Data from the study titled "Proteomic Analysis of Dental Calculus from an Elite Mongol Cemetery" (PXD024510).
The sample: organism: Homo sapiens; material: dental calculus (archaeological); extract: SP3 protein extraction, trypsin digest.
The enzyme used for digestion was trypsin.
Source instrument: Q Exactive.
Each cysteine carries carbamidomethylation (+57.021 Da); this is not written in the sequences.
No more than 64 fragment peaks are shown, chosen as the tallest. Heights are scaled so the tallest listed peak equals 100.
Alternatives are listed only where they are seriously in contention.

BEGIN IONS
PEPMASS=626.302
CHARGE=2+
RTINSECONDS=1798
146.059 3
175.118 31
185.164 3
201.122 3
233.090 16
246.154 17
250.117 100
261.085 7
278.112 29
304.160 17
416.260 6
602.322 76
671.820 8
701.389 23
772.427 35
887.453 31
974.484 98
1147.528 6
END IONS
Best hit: NYSDAVGEIQR, 99%
Molecular formula: C52H82N16O20
Matched intensity: 86%
Cleavages seen: 7 of 10
Measured neutral mass: 1250.589 Da
Fragment ions: a2 = 250.117; y9 = 974.484; y5 = 602.322; y7 = 772.427; y1 = 175.118; y8 = 887.453; b2 = 278.112; y6 = 701.389; b2-NH3 = 261.085; y3 = 416.260